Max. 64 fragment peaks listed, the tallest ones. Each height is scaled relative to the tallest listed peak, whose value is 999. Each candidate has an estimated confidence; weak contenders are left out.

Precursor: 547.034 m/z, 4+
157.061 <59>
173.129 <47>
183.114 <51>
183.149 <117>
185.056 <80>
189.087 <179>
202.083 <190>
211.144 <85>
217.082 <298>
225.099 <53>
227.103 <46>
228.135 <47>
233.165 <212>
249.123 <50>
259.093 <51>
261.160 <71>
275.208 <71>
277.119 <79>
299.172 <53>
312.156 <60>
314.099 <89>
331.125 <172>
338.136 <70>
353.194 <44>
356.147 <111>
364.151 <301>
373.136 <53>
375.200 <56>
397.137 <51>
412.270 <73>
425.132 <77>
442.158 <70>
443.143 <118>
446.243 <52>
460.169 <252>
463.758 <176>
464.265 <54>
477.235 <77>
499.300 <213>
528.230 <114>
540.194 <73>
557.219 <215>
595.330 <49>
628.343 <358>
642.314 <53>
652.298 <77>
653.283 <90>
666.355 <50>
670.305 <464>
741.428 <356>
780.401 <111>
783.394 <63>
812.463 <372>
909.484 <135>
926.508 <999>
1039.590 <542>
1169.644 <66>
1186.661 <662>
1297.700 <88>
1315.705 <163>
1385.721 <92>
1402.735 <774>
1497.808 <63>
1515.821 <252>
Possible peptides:
- SNEEPLLSEFINAIESHKK | 99%
Molecular formula: C96H153N25O33 | Intensity explained: 93% | Backbone bonds with an ion: 16 of 18
Peak annotations: 183.149 is int PL-28, 185.056 is b2-17, 189.087 is int SE-28, 202.083 is b2, 211.144 is int PL, 217.082 is int SE, 225.099 is int SH, 227.103 is int EP, 228.135 is int IN, 233.165 is int FI-28, 249.123 is int EF-28, 259.093 is int EE, 261.160 is int FI, 275.208 is y2, 277.119 is int EF, 299.172 is int INA, 314.099 is b3-17, 331.125 is b3, 338.136 is int EEP-18, 353.194 is int SHK, 356.147 is int EEP, 364.151 is int SEF, 373.136 is int NEE, 375.200 is int FIN, 412.270 is y3, 442.158 is b4-18, 443.143 is b4-17, 446.243 is int FINA, 460.169 is b4, 463.758 is y8(2+), 477.235 is int LSEF, 499.300 is y4, 540.194 is b5-17, 557.219 is b5, 628.343 is y5, 642.314 is a6, 652.298 is b6-18, 653.283 is b6-17, 670.305 is b6, 741.428 is y6, 783.394 is b7, 812.463 is y7, 909.484 is y8-17, 926.508 is y8, 1039.590 is y9, 1169.644 is y10-17, 1186.661 is y10, 1297.700 is y11-18, 1315.705 is y11, 1385.721 is y12-17, 1402.735 is y12, 1497.808 is y13-18, 1515.821 is y13

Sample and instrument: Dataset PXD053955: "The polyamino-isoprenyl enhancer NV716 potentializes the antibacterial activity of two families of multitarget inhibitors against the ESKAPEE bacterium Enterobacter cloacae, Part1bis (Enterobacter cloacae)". Derived from Enterobacter cloacae. Sample conditions: strain: ATCC 23355; material: cell lysate; extract: streptavidin enrichment of click-labelled proteins. Proteins were subjected to digestion with trypsin. The spectra were recorded on Q Exactive Plus. Charge deconvolution was applied to those fragments whose charge was readable.